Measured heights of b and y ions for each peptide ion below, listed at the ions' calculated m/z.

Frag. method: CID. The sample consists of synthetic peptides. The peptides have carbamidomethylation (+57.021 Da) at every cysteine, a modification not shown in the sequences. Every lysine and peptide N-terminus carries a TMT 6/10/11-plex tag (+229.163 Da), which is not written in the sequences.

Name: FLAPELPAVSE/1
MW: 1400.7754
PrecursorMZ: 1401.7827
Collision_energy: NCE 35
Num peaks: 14
490.323 18 b2
502.251 5 y5
561.360 47 b3
615.335 2 y6
658.413 2 b4
787.455 53 b5
841.430 17 y8
900.539 100 b6
912.467 6 y9
997.592 4 b7
1025.551 2 y10
1068.629 23 b8
1167.698 58 b9
1254.729 21 b10

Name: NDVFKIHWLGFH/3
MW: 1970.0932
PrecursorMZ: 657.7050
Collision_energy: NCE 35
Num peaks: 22
303.145 4 y2
344.213 2 b1
360.167 11 y3
455.240 3 y7++
459.240 18 b2
473.251 11 y4
531.821 30 b5++
558.308 3 b3
588.363 40 b6++
633.869 7 y8++
705.377 3 b4
707.403 3 y9++
749.932 42 b8++
756.938 17 y10++
796.389 6 y6
806.474 49 b9++
814.451 1 y11++
834.985 49 b10++
908.519 100 b11++
909.473 31 y7
1062.635 2 b5
1175.719 3 b6

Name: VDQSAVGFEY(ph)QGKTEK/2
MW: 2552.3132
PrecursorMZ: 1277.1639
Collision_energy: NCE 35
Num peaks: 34
376.276 13 y1
444.266 66 b2
505.318 9 y2
572.324 28 b3
606.366 15 y3
659.356 33 b4
730.393 49 b5
829.462 80 b6
862.937 7 y10++
886.483 30 b7
912.471 5 y11++
947.989 18 y12++
963.624 26 y4
974.484 19 b13++
991.505 12 y13++
1020.645 44 y5
1025.008 13 b14++
1033.552 37 b8
1055.535 9 y14++
1089.530 11 b15++
1113.048 23 y15++
1148.704 34 y6
1162.594 78 b9
1391.734 31 y7
1405.624 11 b10
1520.776 16 y8
1533.682 10 b11
1590.704 4 b12
1667.845 11 y9
1724.866 100 y10
1823.934 27 y11
1894.972 19 y12
1947.962 9 b13
1982.004 17 y13

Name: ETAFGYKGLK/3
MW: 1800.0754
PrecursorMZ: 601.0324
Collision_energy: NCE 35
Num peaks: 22
359.213 21 b1
376.276 22 y1
452.323 18 y4++
460.260 12 b2
489.360 6 y2
531.298 16 b3
533.855 10 y5++
546.381 33 y3
562.366 28 y6++
628.358 23 b7++
635.900 36 y7++
656.869 16 b8++
671.418 34 y8++
678.366 15 b4
713.411 30 b9++
721.942 100 y9++
735.387 9 b5
898.451 8 b6
903.639 3 y4
1066.703 2 y5
1123.724 4 y6
1270.792 3 y7

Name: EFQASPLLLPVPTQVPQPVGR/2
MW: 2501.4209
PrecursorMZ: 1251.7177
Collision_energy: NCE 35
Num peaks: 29
359.213 2 b1
428.262 3 y4
506.281 5 b2
634.340 20 b3
653.373 20 y6
705.377 18 b4
752.441 4 y7
792.409 42 b5
880.500 2 y8
889.462 2 b6
981.548 1 y9
1002.546 21 b7
1072.615 1 y20++
1078.600 44 y10
1115.630 54 b8
1177.669 6 y11
1228.714 61 b9
1274.722 100 y12
1325.767 2 b10
1387.806 34 y13
1424.835 27 b11
1500.890 12 y14
1613.974 2 y15
1711.026 49 y16
1750.994 2 b14
1798.058 14 y17
1850.062 13 b15
1869.096 8 y18
1997.154 2 y19

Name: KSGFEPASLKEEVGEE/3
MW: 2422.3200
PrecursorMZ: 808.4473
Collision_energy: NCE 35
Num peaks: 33
337.734 2 b2++
366.244 6 b3++
433.193 4 y4
439.779 17 b4++
504.300 100 b5++
552.826 21 b6++
587.428 8 b1
588.345 27 b7++
624.830 2 y9++
631.861 21 b8++
674.460 6 b2
688.403 29 b9++
691.278 15 y6
708.875 17 y11++
731.482 4 b3
773.396 4 y12++
867.032 29 b10++
878.550 8 b4
918.957 4 y15++
931.553 21 b11++
996.074 46 b12++
1007.593 33 b5
1045.609 13 b13++
1048.536 15 y7
1074.119 13 b14++
1138.641 12 b15++
1161.620 8 y8
1175.682 4 b7
1248.652 15 y9
1262.714 2 b8
1319.689 4 y10
1416.742 31 y11
1545.785 2 y12

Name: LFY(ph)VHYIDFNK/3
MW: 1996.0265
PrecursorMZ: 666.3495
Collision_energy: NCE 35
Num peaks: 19
343.254 2 b1
376.276 8 y1
485.243 100 b5++
490.323 17 b2
514.784 1 y6++
566.775 41 b6++
583.314 6 y7++
623.317 31 b7++
637.387 43 y3
680.831 57 b8++
733.352 4 b3
752.414 53 y4
754.365 11 y9++
811.386 12 b10++
827.897 3 y10++
832.421 13 b4
865.498 37 y5
969.480 9 b5
1028.561 16 y6

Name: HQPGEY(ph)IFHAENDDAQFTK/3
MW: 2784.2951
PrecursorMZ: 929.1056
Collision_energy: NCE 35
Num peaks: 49
312.700 3 y3++
367.229 24 b1
376.276 31 y1
389.706 2 b5++
412.247 2 y5++
469.761 2 y6++
477.323 34 y2
495.288 75 b2
511.221 28 b6++
527.274 6 y7++
567.763 25 b7++
584.296 1 y8++
592.340 5 b3
624.392 53 y3
641.297 16 b8++
649.362 6 b4
684.336 7 y10++
709.826 66 b9++
745.345 60 b10++
752.450 63 y4
778.405 19 b5
809.866 68 b11++
823.488 100 y5
826.399 33 y12++
866.888 32 b12++
882.941 17 y13++
938.514 44 y6
981.915 92 b14++
1004.456 14 y14++
1017.433 41 b15++
1021.434 12 b6
1053.541 25 y7
1068.978 6 y15++
1081.463 50 b16++
1097.488 49 y16++
1134.518 28 b7
1146.015 99 y17++
1154.997 32 b17++
1167.584 48 y8
1205.521 4 b18++
1210.044 2 y18++
1281.587 65 b8
1296.627 56 y9
1367.664 54 y10
1418.646 11 b9
1489.683 3 b10
1504.723 9 y11
1618.725 3 b11
1651.791 5 y12

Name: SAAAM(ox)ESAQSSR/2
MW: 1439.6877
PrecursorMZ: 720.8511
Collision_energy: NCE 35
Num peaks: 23
262.151 7 y2
317.202 20 b1
349.183 9 y3
388.239 24 b2
459.276 44 b3
477.242 15 y4
527.235 11 y10++
530.314 54 b4
548.279 15 y5
562.754 4 y11++
635.311 100 y6
677.349 13 b5
764.353 20 y7
806.392 48 b6
893.424 22 b7
911.389 33 y8
964.461 22 b8
982.426 28 y9
1053.463 26 y10
1092.519 22 b9
1124.500 24 y11
1179.551 13 b10
1266.583 37 b11